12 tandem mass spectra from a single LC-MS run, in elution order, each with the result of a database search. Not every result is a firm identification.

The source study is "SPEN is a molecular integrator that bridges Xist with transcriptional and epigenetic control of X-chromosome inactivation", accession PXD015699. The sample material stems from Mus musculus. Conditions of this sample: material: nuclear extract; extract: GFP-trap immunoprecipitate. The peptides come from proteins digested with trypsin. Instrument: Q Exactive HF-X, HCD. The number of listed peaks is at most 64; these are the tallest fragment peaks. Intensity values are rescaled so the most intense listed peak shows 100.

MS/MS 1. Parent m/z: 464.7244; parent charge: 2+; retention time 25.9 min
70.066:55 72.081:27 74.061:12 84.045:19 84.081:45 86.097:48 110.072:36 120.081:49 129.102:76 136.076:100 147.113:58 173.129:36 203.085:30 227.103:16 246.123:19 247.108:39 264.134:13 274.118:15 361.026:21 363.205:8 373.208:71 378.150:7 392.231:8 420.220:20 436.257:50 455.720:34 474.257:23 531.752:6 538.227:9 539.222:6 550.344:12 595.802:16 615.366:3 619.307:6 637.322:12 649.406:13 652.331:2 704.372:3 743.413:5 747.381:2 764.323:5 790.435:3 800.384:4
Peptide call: QYYTPEK 0.99
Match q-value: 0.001
Organism: Mus musculus
Residues whose order the peaks leave open: P5-E6
Fragment annotation:
ion	m/z
Imm-P	70.066
Imm-T	74.061
Imm-E-H2O	84.045
Imm-K-NH3	84.081
y1-H2O	129.102
Imm-Y	136.076
y1	147.113
a2	264.134
b2-H2O	274.118
y3	373.208
prec-H2O^2	455.720
y4	474.257
b4-H2O	538.227
y5-H2O	619.307
y5	637.322
b6-H2O	764.323
y6	800.384

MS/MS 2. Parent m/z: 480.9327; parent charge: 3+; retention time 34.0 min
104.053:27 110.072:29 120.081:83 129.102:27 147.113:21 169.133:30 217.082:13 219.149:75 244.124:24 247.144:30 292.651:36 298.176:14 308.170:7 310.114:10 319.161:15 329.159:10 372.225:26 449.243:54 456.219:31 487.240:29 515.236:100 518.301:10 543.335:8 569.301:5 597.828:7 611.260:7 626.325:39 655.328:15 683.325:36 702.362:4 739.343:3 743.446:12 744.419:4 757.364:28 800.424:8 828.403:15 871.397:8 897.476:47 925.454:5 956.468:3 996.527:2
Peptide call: FVTPVPGPQGKEGK 0.90
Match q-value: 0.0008
Residues whose order the peaks leave open: F1-V2, T3-V5, G7-G13
Fragment annotation:
ion	m/z
Imm-F	120.081
y1-H2O	129.102
y1	147.113
a2	219.149
b2	247.144
int VTP	298.176
y9^2	449.243
y12^2	597.828
y8	800.424
y9	897.476
Probably mixed in: RDGWPAMGIHGDK, charge 3, m/z 480.57; its peaks: y3 319.161, b3 329.159, y4 456.219, b4 515.236, y5 569.301, y6 626.325, b6 683.325, y7 757.364, y8 828.403, y9 925.454

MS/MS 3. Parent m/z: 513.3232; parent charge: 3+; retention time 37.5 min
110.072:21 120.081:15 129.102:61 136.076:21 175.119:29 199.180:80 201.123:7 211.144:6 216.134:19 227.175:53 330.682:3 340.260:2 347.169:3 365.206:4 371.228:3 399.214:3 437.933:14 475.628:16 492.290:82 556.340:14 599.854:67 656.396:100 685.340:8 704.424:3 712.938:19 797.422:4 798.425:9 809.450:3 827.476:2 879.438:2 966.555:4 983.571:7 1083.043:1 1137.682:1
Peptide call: ILLSKPLLSGGAGRR 0.99
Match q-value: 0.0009
Organism: Mus musculus
Residues whose order the peaks leave open: P6-L8, S9-R14
Fragment annotation:
ion	m/z
y1	175.119
a2	199.180
int LS	201.123
int PL	211.144
int SK	216.134
b2	227.175
y7^2	330.682
b3	340.260
int LLSG	371.228
y13^3	437.933
y14^3	475.628
y10^2	492.290
y11^2	556.340
y12^2	599.854
y13^2	656.396
y14-NH3^2	704.424
y14^2	712.938
y10-NH3	966.555
y10	983.571

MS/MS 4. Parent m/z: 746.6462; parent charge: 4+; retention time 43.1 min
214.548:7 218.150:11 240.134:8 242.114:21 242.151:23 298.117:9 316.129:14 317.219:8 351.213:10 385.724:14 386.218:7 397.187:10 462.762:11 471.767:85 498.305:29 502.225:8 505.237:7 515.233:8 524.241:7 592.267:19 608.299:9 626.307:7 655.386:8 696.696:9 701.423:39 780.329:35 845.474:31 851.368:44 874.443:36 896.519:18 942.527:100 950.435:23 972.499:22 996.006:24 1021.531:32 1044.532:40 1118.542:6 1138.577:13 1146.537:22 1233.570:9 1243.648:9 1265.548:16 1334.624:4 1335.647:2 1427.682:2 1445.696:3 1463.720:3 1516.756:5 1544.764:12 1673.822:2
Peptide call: LQKQPLTSPGSVSSSRDSSVPGSPSSIVAK 0.90
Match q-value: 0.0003
Organism: Mus musculus
Residues whose order the peaks leave open: L1-Q2, K3-Q4, P5-L6, T7-S8, G10-V12, S13-V20, G22-S23, P24-I27, A29-K30
Fragment annotation:
ion	m/z
y2	218.150
int SPG	242.114
b2	242.151
y3	317.219
y7^2	351.213
y8-H2O^2	385.724
y8-NH3^2	386.218
y10-H2O^2	462.762
y10^2	471.767
b4	498.305
y22^3	696.696
y7	701.423
y9	845.474
y18^2	874.443
b8	896.519
y10	942.527
y21^2	996.006
b20^2	1021.531
y22^2	1044.532
y24^2	1138.577
y26^2	1243.648

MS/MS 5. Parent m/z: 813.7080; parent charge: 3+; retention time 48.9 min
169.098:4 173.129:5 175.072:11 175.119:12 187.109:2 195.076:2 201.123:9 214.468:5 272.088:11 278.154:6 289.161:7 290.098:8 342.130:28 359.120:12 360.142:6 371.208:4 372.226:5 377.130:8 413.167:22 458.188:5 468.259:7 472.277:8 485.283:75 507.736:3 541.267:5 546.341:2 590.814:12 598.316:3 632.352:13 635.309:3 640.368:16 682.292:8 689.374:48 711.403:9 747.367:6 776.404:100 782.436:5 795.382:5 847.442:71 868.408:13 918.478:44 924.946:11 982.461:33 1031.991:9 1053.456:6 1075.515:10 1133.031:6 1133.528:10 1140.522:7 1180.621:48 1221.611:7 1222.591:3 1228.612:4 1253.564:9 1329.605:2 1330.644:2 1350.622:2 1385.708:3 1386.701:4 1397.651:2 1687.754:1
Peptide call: SSDSVDIEEQEEKKAEEEVMK 0.90
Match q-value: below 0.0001
Organism: Mus musculus
Residues whose order the peaks leave open: E8-E16, E17-V19, M20-K21
Fragment annotation:
ion	m/z
b2	175.072
b3-H2O	272.088
y2	278.154
b3	290.098
b4-H2O	359.120
b4	377.130
b5-H2O	458.188
y5	635.309
y14^2	868.408
y15^2	924.946
y16^2	982.461
y17^2	1031.991
y18^2	1075.515
y19^2	1133.031
y19^2 M+1	1133.528

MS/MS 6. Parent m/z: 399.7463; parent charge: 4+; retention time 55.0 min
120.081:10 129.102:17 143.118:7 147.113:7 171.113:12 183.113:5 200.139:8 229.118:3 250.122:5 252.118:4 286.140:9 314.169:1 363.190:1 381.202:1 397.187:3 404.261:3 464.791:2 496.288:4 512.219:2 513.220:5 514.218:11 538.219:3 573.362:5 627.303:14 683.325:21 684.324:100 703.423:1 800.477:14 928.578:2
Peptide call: VNLEVIKPWITKR 0.90
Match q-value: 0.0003
Organism: Mus musculus
Residues whose order the peaks leave open: V1-I6, W9-I10, T11-R13
Fragment annotation:
ion	m/z
y3	404.261
y7^2	464.791
y5	703.423
y6	800.477
y7	928.578

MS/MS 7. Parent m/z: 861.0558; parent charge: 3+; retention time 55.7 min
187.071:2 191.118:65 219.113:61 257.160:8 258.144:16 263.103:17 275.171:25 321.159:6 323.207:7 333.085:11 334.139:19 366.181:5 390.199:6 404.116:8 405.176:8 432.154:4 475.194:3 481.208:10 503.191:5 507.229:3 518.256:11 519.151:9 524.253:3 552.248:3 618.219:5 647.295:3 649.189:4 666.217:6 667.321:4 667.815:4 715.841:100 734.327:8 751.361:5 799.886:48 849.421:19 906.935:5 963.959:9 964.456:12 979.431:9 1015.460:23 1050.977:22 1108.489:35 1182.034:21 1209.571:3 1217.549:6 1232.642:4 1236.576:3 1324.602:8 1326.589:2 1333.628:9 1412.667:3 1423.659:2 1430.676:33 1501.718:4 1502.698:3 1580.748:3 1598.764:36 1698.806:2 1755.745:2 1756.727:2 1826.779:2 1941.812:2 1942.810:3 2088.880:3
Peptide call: FAFDACNDVPAPPKESSASEGADQK 0.99
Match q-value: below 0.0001
Residues whose order the peaks leave open: K14-E15, S16-A18, G21-A22, Q24-K25
Fragment annotation:
ion	m/z
int DA	187.071
a2	191.118
b2	219.113
y2-H2O	257.160
y2-NH3	258.144
int FD	263.103
y2	275.171
int PPK	323.207
int CND	333.085
int AFD	334.139
b3	366.181
y3	390.199
int AFDA	405.176
int CNDV	432.154
b4	481.208
y5	518.256
a5	524.253
b5	552.248
y6	647.295
y13^2	667.321
y14^2	715.841
y7	734.327
y15^2	751.361
y16^2	799.886
y17^2	849.421
y18^2	906.935
y19^2	963.959
y19^2 M+1	964.456
y10	979.431
y20^2	1015.460
y21^2	1050.977
y23^2	1182.034
y24^2	1217.549
y12	1236.576
y13	1333.628
y14-H2O	1412.667
y14	1430.676
y15	1501.718
y16-H2O	1580.748
y16	1598.764

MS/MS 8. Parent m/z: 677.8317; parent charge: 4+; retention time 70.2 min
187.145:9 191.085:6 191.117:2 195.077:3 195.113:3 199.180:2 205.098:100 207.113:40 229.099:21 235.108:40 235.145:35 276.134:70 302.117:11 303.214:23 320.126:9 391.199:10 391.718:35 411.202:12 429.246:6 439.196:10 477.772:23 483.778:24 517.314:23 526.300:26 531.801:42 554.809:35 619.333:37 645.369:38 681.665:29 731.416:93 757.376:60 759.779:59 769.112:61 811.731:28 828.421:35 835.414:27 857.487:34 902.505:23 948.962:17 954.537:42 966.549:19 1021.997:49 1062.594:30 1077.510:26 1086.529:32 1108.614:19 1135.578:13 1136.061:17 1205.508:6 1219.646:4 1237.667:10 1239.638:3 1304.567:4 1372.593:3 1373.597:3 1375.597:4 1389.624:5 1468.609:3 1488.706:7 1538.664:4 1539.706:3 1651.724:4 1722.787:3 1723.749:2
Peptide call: GFAYVQFEDVRDAEDALHNLDRK 0.90
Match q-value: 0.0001
Organism: Mus musculus
Residues whose order the peaks leave open: G1-F2, V5-Q6, F7-D15, A16-L17, N19-D21, R22-K23
Fragment annotation:
ion	m/z
b2	205.098
b3	276.134
y2	303.214
int YVQ	391.199
y6^2	391.718
a4	411.202
b4	439.196
y8^2	483.778
y5	645.369
y17^3	681.665
y19^3	757.376
y20^3	811.731
y21^3	835.414
y8	966.549
y17^2	1021.997
y18-NH3^2	1077.510

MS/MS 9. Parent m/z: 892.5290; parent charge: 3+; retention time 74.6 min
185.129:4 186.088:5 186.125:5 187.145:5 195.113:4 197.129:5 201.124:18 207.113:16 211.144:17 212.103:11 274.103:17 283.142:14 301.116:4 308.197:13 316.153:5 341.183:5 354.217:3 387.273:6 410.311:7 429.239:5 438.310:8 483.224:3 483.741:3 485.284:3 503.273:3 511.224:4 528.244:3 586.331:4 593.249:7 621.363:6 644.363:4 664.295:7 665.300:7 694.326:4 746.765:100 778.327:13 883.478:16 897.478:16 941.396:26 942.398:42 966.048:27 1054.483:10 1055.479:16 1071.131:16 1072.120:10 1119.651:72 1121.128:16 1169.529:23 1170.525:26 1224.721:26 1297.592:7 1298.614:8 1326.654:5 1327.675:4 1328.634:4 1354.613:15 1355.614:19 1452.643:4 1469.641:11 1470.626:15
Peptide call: KVPIPPIPEYLPPVNLIHRDVLR 0.60
Fragment annotation:
ion	m/z
b2-NH3	211.144
b3-NH3	308.197
y3	387.273
b4	438.310
y4-NH3	485.284
y16^2	966.048
y18^2	1071.131
y19^2	1119.651
y21^2	1224.721

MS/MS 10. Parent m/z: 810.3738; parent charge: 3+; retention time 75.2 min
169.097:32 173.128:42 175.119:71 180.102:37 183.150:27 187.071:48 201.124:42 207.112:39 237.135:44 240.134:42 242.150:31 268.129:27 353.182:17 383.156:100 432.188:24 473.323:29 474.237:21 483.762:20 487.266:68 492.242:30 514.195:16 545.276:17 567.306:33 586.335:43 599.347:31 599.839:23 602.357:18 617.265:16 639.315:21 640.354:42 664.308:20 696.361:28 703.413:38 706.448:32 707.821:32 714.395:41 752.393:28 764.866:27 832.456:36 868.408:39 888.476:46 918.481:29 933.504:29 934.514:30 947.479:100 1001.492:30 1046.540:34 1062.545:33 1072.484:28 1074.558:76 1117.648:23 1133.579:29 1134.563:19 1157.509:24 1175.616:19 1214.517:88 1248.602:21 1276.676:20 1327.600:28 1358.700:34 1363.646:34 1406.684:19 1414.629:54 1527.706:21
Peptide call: EGVDMEQLLSLGSSDGDEKYEK 0.90
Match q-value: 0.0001
Organism: Mus musculus
Residues whose order the peaks leave open: E1-G2, D4-L8, S13-D15, G16-D17, K19-K22
Fragment annotation:
ion	m/z
b2	187.071
b3-H2O	268.129
b4-H2O	383.156
b5-H2O	514.195
y4	567.306
y12^2	664.308
y5	696.361
y13^2	707.821
y7	868.408
y19^2	1072.484
y10	1157.509
y11	1214.517
y12	1327.600
y13	1414.629
y14	1527.706

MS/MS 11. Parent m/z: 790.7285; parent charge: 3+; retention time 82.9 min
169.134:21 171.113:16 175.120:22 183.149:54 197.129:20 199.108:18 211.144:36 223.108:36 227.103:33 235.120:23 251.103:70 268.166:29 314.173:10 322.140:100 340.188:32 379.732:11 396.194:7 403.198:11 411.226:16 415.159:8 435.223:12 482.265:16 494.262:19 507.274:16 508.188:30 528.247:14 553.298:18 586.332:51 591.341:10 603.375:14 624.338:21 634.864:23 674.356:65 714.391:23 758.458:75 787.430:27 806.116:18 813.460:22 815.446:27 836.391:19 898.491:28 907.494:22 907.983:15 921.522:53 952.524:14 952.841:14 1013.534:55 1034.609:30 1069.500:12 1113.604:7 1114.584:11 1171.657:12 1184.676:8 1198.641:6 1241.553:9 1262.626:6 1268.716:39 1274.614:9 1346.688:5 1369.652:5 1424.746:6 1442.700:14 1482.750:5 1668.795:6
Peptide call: SYALPVAPEPAGCTPELPGEMIK 0.90
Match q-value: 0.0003
Organism: Mus musculus
Residues whose order the peaks leave open: S1-Y2, P5-A7, P8-E9, P10-A11, G12-C13, P15-E16, P18-K23
Fragment annotation:
ion	m/z
a2	223.108
b2	251.103
int PVA	268.166
b3	322.140
int PEL	340.188
b4	435.223
int PVAPE	494.262
y9^2	507.274
int PGEMI	528.247
y6	674.356
y7	787.430
y9	1013.534
y10	1114.584
y12	1274.614
y14	1442.700
y16	1668.795

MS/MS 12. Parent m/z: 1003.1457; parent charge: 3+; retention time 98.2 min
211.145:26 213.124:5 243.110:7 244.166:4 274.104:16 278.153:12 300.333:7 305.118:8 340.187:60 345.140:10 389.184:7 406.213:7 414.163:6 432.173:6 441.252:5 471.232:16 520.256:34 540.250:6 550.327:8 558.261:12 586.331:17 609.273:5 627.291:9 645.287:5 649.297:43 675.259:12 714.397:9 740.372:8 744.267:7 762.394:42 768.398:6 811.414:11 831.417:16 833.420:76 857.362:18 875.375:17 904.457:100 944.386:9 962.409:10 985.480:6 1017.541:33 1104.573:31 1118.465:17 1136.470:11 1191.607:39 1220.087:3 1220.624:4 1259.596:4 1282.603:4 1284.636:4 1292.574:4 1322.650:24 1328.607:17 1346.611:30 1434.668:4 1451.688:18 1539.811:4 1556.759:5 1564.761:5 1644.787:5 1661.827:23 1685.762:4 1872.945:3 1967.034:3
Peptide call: SADASQDSLSSSPLPLEMSSIAALENQMK 0.99
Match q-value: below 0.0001
Residues whose order the peaks leave open: S1-D3, Q6-D7, S8-L9, P13-L14, A23-L24, M28-K29
Fragment annotation:
ion	m/z
int PL	211.145
int NQ	243.110
b3	274.104
y2	278.153
int PLE	340.187
b4	345.140
y3-NH3	389.184
y3	406.213
b5-H2O	414.163
b5	432.173
y4	520.256
int PLPLE	550.327
int PLEMS	558.261
y5	649.297
b7	675.259
y15^2	831.417
y7	833.420
b9-H2O	857.362
b9	875.375
y8	904.457
b10	962.409
y9	1017.541
y10	1104.573
b12-H2O	1118.465
b12	1136.470
y11	1191.607
y12	1322.650
b14-H2O	1328.607
b14	1346.611
y13-NH3	1434.668
y13	1451.688
b16	1556.759
y14	1564.761
y15-NH3	1644.787
y15	1661.827